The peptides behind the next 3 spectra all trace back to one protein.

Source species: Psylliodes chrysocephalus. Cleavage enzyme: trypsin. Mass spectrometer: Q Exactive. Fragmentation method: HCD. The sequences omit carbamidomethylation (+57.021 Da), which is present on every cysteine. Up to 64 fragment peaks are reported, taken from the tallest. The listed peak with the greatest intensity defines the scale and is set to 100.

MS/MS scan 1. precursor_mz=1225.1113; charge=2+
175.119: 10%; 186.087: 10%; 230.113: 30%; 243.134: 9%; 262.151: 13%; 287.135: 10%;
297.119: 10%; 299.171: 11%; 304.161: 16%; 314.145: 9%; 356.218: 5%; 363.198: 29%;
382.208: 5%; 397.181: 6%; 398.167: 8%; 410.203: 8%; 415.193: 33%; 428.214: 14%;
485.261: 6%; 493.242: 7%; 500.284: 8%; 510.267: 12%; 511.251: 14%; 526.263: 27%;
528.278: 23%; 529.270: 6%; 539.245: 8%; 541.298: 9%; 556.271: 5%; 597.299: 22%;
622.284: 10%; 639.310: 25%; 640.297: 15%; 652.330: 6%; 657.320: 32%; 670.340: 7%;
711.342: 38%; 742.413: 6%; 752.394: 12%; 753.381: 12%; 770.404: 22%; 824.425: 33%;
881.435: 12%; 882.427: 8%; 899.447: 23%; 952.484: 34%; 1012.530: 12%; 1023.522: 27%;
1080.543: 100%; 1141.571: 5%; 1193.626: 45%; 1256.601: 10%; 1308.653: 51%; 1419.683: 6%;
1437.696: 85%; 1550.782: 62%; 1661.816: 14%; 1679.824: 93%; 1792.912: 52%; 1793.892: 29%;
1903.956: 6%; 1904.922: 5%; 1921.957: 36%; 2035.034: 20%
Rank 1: TQGQLEIEIEDLGAQLNAYTSR - near certain
Labelled peaks: 1080.543 y10, 1679.824 y15, 1437.696 y13, 1550.782 y14, 1792.912 y16, 1308.653 y12, 1193.626 y11, 711.342 y6, 1921.957 y17, 952.484 y8, 824.425 y7, 415.193 b4, 657.320 b6, 230.113 b2, 363.198 y3, 1023.522 y9, 526.263 y4, 639.310 b6-H2O, 528.278 b5, 899.447 b8, 770.404 b7, 597.299 y5, 2035.034 y18, 640.297 b6-NH3, 511.251 b5-NH3, 428.214 int(GQLE), 1661.816 y15-H2O, 262.151 y2, 881.435 b8-H2O, 753.381 b7-NH3, 510.267 b5-H2O, 1012.530 b9, 752.394 b7-H2O, 299.171 int(GQL), 186.087 int(QG), 175.119 y1, 287.135 b3, 1256.601 b11, 243.134 int(LE), 314.145 int(QGQ), 398.167 b4-NH3, 882.427 b8-NH3, 500.284 a5, 742.413 a7, 485.261 int(LEIE), 1419.683 y13-H2O, 397.181 b4-H2O, 1141.571 b10, 1904.922 y17-NH3, 356.218 int(LEI)

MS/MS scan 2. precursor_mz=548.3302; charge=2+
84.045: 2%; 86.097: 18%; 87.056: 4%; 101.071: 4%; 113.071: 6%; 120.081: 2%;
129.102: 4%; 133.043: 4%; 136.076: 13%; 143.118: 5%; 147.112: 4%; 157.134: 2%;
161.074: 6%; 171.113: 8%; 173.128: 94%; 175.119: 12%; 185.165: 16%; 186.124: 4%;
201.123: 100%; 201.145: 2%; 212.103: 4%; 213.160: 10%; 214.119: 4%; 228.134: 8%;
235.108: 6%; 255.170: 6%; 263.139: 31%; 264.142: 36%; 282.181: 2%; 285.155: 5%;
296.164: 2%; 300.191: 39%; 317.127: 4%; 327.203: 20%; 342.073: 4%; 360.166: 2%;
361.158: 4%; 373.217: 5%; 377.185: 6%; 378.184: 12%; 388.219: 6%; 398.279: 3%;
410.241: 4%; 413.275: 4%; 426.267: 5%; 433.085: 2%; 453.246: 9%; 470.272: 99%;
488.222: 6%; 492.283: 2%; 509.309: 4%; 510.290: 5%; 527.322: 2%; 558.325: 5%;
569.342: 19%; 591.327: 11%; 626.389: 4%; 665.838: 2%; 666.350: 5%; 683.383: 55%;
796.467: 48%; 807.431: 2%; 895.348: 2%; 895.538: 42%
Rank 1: TVVLNVPPTR - near certain
Labelled peaks: 201.123 b2, 470.272 y4, 173.128 a2, 683.383 y6, 796.467 y7, 895.538 y8, 300.191 b3, 327.203 int(VLN), 569.342 y5, 86.097 imm. L/I, 185.165 int(VL-CO), 175.119 y1, 213.160 int(VL), 453.246 y4-NH3, 228.134 int(LN), 666.350 y6-NH3, 373.217 y3, 510.290 b5-NH3, 426.267 int(VVLN), 214.119 int(NV), 413.275 b4, 186.124 int(NV-CO), 509.309 b5-H2O, 626.389 b6, 87.056 imm. N, 282.181 b3-H2O, 527.322 b5

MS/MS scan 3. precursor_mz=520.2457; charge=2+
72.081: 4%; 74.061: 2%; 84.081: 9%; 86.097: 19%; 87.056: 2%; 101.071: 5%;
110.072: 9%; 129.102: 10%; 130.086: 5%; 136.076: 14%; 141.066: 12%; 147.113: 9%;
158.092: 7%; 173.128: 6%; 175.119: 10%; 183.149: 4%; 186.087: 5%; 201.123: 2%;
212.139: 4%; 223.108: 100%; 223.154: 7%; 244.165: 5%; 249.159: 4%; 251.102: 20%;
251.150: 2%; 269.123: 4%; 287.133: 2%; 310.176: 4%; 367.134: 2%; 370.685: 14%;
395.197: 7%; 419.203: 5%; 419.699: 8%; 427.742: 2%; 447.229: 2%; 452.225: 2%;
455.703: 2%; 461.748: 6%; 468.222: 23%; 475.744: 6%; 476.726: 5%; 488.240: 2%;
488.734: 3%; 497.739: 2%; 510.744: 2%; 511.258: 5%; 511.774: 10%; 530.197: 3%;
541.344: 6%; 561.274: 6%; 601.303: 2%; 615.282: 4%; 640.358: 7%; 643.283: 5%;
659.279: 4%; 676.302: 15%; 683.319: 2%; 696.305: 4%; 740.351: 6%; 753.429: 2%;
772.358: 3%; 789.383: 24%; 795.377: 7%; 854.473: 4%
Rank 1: SYLDNHYK - near certain
Labelled peaks: 223.108 a2, 789.383 y6, 468.222 y7-NH3++, 251.102 b2, 86.097 imm. L/I, 676.302 y5, 136.076 imm. Y, 129.102 y1-H2O, 110.072 imm. H, 84.081 imm. K-NH3, 147.113 y1, 395.197 y6++, 561.274 y4, 130.086 y1-NH3, 476.726 y7++, 659.279 y5-NH3, 310.176 y2, 530.197 int(DNHY), 772.358 y6-NH3, 367.134 int(DNH), 87.056 imm. N, 447.229 y3

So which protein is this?
Mitochondrial-processing peptidase subunit beta (PSYICH_LOCUS8300, A0A9P0CSJ0).

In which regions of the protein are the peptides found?
TVVLNVPPTR (39-48), TQGQLEIEIEDLGAQLNAYTSR (104-125), SYLDNHYK (217-224).

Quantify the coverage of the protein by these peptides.
Of 430 residues, they cover 40 (9%).